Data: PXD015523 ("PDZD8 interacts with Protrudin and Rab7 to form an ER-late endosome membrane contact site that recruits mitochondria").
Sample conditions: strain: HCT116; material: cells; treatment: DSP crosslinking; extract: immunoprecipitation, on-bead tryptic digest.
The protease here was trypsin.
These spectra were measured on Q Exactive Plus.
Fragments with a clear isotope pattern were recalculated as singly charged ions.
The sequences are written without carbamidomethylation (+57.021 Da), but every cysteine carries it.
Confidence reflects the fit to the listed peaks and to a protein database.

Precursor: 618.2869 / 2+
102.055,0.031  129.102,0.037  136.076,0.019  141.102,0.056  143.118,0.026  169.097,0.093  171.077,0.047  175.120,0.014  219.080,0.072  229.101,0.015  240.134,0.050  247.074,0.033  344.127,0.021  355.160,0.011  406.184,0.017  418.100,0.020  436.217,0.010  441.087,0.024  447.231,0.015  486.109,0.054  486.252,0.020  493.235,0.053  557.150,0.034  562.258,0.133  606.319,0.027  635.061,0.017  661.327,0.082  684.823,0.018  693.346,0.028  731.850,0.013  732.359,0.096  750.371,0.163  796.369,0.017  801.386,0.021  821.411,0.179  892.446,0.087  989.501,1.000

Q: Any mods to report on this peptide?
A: No, nothing to report.

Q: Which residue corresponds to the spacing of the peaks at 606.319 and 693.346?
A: Measured gap 87.027 versus residue mass 87.032: a match to serine (S).

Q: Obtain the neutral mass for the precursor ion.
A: The value is 1234.559 Da, the product of (m/z − 1.00728) and 2.

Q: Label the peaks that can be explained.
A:
175.120: y1
436.217: y4
493.235: y5
606.319: y6
693.346: y7
750.371: y8
821.411: y9
892.446: y10
989.501: y11
247.074: b2
344.127: b3
732.359: y8-H2O
486.252: y11-H2O(2+)
219.080: a2
141.102: internal-PA-CO
169.097: internal-PA
229.101: internal-MP
240.134: internal-PAA

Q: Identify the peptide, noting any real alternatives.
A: DMPAAGSLGSSSR
Estimated probability: 99%

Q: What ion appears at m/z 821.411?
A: mz=821.411; ion=y9; description=the last 9 residues (AGSLGSSSR), charge 1+